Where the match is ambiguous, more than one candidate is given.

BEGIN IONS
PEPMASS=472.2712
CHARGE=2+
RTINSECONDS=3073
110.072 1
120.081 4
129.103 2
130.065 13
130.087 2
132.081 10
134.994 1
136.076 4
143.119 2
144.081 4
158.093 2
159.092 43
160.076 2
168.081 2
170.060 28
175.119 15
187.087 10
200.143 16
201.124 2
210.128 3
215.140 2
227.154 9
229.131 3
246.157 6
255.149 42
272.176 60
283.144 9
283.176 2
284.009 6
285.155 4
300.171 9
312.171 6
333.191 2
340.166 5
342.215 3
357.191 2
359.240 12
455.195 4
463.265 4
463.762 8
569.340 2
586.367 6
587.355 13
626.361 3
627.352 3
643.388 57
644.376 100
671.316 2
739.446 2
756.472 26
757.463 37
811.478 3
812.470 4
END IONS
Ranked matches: {"WLGN[Deamidated]LLAR": "almost certain"}
Modifications: deamidation on N4
Molecular formula: C44H70N12O11
Calculated mass: 942.5287 Da
Error: -0.9 ppm
Intensity explained: 52%
Cleavages seen: 6 of 7
Residues whose order the peaks leave open: N4-L5
Labelled peaks: 175.12 = y(1), 246.16 = y(2), 359.24 = y(3), 587.36 = y(5), 644.38 = y(6), 757.46 = y(7), 300.17 = b(2), 357.19 = b(3), 158.09 = y(1)-NH3, 229.13 = y(2)-NH3, 342.22 = y(3)-NH3, 627.35 = y(6)-NH3, 455.20 = b(4)-NH3, 272.18 = a(2), 463.27 = p-H2O^2, 463.76 = p-NH3^2, 159.09 = immonium W

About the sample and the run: Taxonomy: Homo sapiens. Proteolysis: trypsin. Fragmentation | HCD.